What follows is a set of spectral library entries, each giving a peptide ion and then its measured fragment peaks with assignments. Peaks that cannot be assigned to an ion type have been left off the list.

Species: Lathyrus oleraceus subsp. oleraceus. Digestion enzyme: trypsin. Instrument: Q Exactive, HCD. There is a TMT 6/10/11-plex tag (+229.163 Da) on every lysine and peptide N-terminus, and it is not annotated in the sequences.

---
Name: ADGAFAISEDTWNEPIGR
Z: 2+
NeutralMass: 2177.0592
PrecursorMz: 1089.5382
peak_list:
- moz: 1762.8419
  int: 94
  annotation: "y16"
- moz: 1634.7916
  int: 64
  annotation: "y14"
- moz: 1488.7177
  int: 76
  annotation: "y13 M+1"
- moz: 1487.7146
  int: 55
  annotation: "y13"
- moz: 1416.6793
  int: 75
  annotation: "y12"
- moz: 1303.5981
  int: 72
  annotation: "y11"
- moz: 1206.5870
  int: 93
  annotation: "b10"
- moz: 1087.5084
  int: 76
  annotation: "y9"
- moz: 972.4888
  int: 425
  annotation: "y8"
- moz: 962.5165
  int: 46
  annotation: "b8"
- moz: 875.4828
  int: 181
  annotation: "b7"
- moz: 871.4426
  int: 52
  annotation: "y7"
- moz: 762.3990
  int: 622
  annotation: "b6"
- moz: 744.3860
  int: 48
  annotation: "b6-H2O"
- moz: 734.4024
  int: 61
  annotation: "a6"
- moz: 691.3611
  int: 679
  annotation: "b5"
- moz: 668.3373
  int: 95
  annotation: "y6-NH3"
- moz: 663.3675
  int: 347
  annotation: "a5"
- moz: 571.3217
  int: 74
  annotation: "y5"
- moz: 553.3113
  int: 55
  annotation: "y5-H2O"
- moz: 544.2926
  int: 630
  annotation: "b4"
- moz: 516.2981
  int: 471
  annotation: "a4"
- moz: 473.2559
  int: 430
  annotation: "b3"
- moz: 442.2772
  int: 853
  annotation: "y4"
- moz: 433.1586
  int: 51
  annotation: "int. SEDT"
- moz: 425.2506
  int: 334
  annotation: "y4-NH3"
- moz: 416.2342
  int: 999
  annotation: "b2"
- moz: 347.1714
  int: 52
  annotation: "int. GAFA"
- moz: 341.1458
  int: 60
  annotation: "int. NEP"
- moz: 332.1082
  int: 87
  annotation: "int. SED"
- moz: 328.1979
  int: 78
  annotation: "y3-NH3"
- moz: 301.2072
  int: 368
  annotation: "b1"
- moz: 288.1344
  int: 57
  annotation: "int. TW"
- moz: 273.2122
  int: 296
  annotation: "a1"
- moz: 268.1652
  int: 58
  annotation: "int. PIG"
- moz: 244.0932
  int: 152
  annotation: "int. NE"
- moz: 232.1402
  int: 163
  annotation: "y2"
- moz: 230.1702
  int: 979
  annotation: "whole tag"
- moz: 219.1129
  int: 53
  annotation: "int. AF"
- moz: 217.0820
  int: 101
  annotation: "int. SE"
- moz: 216.0984
  int: 45
  annotation: "int. NE-CO"
- moz: 215.1141
  int: 123
  annotation: "y2-NH3"
- moz: 211.1442
  int: 171
  annotation: "int. PI"
- moz: 199.0712
  int: 62
  annotation: "int. SE-H2O"
- moz: 183.1492
  int: 435
  annotation: "int. PI-CO"
- moz: 175.1189
  int: 346
  annotation: "y1"
- moz: 159.0916
  int: 325
  annotation: "imm W"
- moz: 158.0924
  int: 120
  annotation: "y1-NH3"
- moz: 120.0810
  int: 99
  annotation: "imm F"
- moz: 112.0870
  int: 93
  annotation: "imm R-NH3"
How sure: firm

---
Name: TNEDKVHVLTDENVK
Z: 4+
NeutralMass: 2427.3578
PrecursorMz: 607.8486
peak_list:
- moz: 934.5069
  int: 63
  annotation: "y6"
- moz: 718.4297
  int: 66
  annotation: "y4"
- moz: 691.3986
  int: 98
  annotation: "b8^2"
- moz: 689.3306
  int: 139
  annotation: "b4"
- moz: 641.8616
  int: 284
  annotation: "b7^2"
- moz: 589.3865
  int: 107
  annotation: "y3"
- moz: 573.3323
  int: 999
  annotation: "b6^2"
- moz: 523.7977
  int: 723
  annotation: "b5^2"
- moz: 475.3449
  int: 211
  annotation: "y2"
- moz: 428.2428
  int: 152
  annotation: "b7^3"
- moz: 376.2755
  int: 627
  annotation: "y1"
- moz: 331.2190
  int: 176
  annotation: "b1"
- moz: 230.1702
  int: 937
  annotation: "whole tag"
- moz: 110.0716
  int: 853
  annotation: "imm H"
How sure: firm

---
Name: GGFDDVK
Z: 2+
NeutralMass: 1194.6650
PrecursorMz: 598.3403
peak_list:
- moz: 721.3351
  int: 227
  annotation: "b5"
- moz: 705.3995
  int: 25
  annotation: "y4"
- moz: 606.3076
  int: 140
  annotation: "b4"
- moz: 590.3746
  int: 70
  annotation: "y3"
- moz: 491.2788
  int: 27
  annotation: "b3"
- moz: 475.3443
  int: 243
  annotation: "y2"
- moz: 463.2831
  int: 39
  annotation: "a3"
- moz: 457.3332
  int: 28
  annotation: "y2-H2O"
- moz: 376.2752
  int: 315
  annotation: "y1"
- moz: 359.2487
  int: 24
  annotation: "y1-NH3"
- moz: 344.2135
  int: 72
  annotation: "b2"
- moz: 316.2180
  int: 46
  annotation: "a2"
- moz: 287.1917
  int: 40
  annotation: "b1"
- moz: 259.1969
  int: 20
  annotation: "a1"
- moz: 230.1701
  int: 999
  annotation: "whole tag"
- moz: 120.0808
  int: 46
  annotation: "imm F"
How sure: firm

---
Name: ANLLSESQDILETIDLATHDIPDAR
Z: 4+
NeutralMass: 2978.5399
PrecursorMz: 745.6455
peak_list:
- moz: 1223.5983
  int: 75
  annotation: "y11"
- moz: 1187.6108
  int: 94
  annotation: "b9"
- moz: 1108.5774
  int: 62
  annotation: "y10"
- moz: 995.4927
  int: 109
  annotation: "y9"
- moz: 944.5251
  int: 49
  annotation: "b7"
- moz: 924.4536
  int: 73
  annotation: "y8"
- moz: 857.4926
  int: 162
  annotation: "b6"
- moz: 839.4822
  int: 55
  annotation: "b6-H2O"
- moz: 829.4987
  int: 54
  annotation: "a6"
- moz: 823.4046
  int: 92
  annotation: "y7"
- moz: 728.4506
  int: 197
  annotation: "b5"
- moz: 710.4385
  int: 144
  annotation: "b5-H2O"
- moz: 686.3463
  int: 107
  annotation: "y6"
- moz: 641.4179
  int: 404
  annotation: "b4"
- moz: 571.3195
  int: 327
  annotation: "y5"
- moz: 528.3344
  int: 730
  annotation: "b3"
- moz: 500.3397
  int: 293
  annotation: "a3"
- moz: 459.2083
  int: 36
  annotation: "int. ETID"
- moz: 458.2363
  int: 189
  annotation: "y4"
- moz: 441.2042
  int: 55
  annotation: "y4-NH3"
- moz: 425.1779
  int: 45
  annotation: "int. ATHD"
- moz: 415.2499
  int: 459
  annotation: "b2"
- moz: 387.2549
  int: 52
  annotation: "a2"
- moz: 366.1774
  int: 40
  annotation: "int. HDI"
- moz: 361.1833
  int: 33
  annotation: "y3"
- moz: 354.1401
  int: 77
  annotation: "int. THD"
- moz: 344.1819
  int: 46
  annotation: "int. LET"
- moz: 342.2019
  int: 43
  annotation: "int. DIL"
- moz: 331.1247
  int: 174
  annotation: "int. SQD"
- moz: 330.1652
  int: 79
  annotation: "int. LSE"
- moz: 326.1706
  int: 118
  annotation: "int. DIP"
- moz: 312.1552
  int: 34
  annotation: "int. LSE-H2O"
- moz: 301.2073
  int: 99
  annotation: "b1"
- moz: 273.2123
  int: 34
  annotation: "a1"
- moz: 253.0928
  int: 65
  annotation: "int. HD"
- moz: 246.1559
  int: 999
  annotation: "y2"
- moz: 244.0933
  int: 66
  annotation: "int. QD"
- moz: 243.1338
  int: 117
  annotation: "int. LE"
- moz: 239.1138
  int: 33
  annotation: "int. TH"
- moz: 230.1701
  int: 95
  annotation: "whole tag"
- moz: 229.1295
  int: 47
  annotation: "y2-NH3"
- moz: 229.1182
  int: 167
  annotation: "int. DI"
- moz: 217.0819
  int: 92
  annotation: "int. SE"
- moz: 216.0979
  int: 105
  annotation: "int. SQ"
- moz: 215.1388
  int: 83
  annotation: "int. TI"
- moz: 213.0868
  int: 93
  annotation: "int. PD"
- moz: 201.1234
  int: 158
  annotation: "int. LS"
- moz: 199.0712
  int: 119
  annotation: "int. SE-H2O"
- moz: 189.0870
  int: 37
  annotation: "int. SE-CO"
- moz: 187.1440
  int: 110
  annotation: "int. TI-CO"
- moz: 175.1189
  int: 110
  annotation: "y1"
- moz: 158.0924
  int: 44
  annotation: "y1-NH3"
- moz: 110.0715
  int: 77
  annotation: "imm H"
How sure: firm